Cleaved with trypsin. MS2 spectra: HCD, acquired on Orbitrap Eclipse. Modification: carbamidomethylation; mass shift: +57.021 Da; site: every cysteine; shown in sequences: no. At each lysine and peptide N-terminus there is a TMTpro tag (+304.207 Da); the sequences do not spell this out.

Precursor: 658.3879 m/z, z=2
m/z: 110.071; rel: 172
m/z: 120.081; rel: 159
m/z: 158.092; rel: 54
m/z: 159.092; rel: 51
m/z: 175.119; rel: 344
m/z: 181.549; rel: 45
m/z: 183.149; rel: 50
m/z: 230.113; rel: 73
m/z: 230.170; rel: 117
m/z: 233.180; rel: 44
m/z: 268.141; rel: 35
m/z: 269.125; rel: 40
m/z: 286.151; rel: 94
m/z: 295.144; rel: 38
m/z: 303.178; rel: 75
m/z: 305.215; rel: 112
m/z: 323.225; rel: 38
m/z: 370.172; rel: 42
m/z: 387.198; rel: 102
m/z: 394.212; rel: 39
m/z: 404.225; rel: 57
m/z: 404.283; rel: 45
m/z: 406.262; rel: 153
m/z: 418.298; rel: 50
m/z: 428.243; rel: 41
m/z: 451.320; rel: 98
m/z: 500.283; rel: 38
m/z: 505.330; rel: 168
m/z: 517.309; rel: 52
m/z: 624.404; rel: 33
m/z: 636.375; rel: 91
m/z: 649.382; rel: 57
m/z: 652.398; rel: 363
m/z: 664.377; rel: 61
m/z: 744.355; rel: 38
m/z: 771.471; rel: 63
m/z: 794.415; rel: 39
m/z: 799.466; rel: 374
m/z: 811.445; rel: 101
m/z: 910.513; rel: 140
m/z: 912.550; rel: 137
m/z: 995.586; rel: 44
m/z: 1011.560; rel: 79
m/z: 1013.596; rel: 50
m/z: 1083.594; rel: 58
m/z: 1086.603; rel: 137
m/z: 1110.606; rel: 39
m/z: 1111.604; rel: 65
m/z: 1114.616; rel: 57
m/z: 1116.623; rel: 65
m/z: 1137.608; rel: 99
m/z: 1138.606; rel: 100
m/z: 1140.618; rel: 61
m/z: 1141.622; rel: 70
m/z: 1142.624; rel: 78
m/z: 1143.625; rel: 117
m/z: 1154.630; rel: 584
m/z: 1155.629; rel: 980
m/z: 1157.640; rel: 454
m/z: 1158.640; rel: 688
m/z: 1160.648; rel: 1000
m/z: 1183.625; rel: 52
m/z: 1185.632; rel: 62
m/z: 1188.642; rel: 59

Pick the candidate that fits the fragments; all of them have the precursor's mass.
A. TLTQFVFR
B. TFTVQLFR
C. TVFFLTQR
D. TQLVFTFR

Answer: C (TVFFLTQR).

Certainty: 99%
Fragment annotation: y(1) 175.12 | y(2) 303.18 | y(3) 404.23 | y(4) 517.31 | y(5) 664.38 | y(6) 811.45 | y(7) 910.51 | b(1) 406.26 | b(2) 505.33 | b(3) 652.40 | b(4) 799.47 | b(5) 912.55 | b(6) 1013.60 | y(1)-NH3 158.09 | y(2)-NH3 286.15 | y(3)-NH3 387.20 | y(4)-NH3 500.28 | y(6)-NH3 794.42 | b(6)-H2O 995.59 | a(3) 624.40 | a(4) 771.47 | precursor-H2O 2+ 649.38 | VFF internal 394.21 | imm F 120.08 | cleaved tag 305.22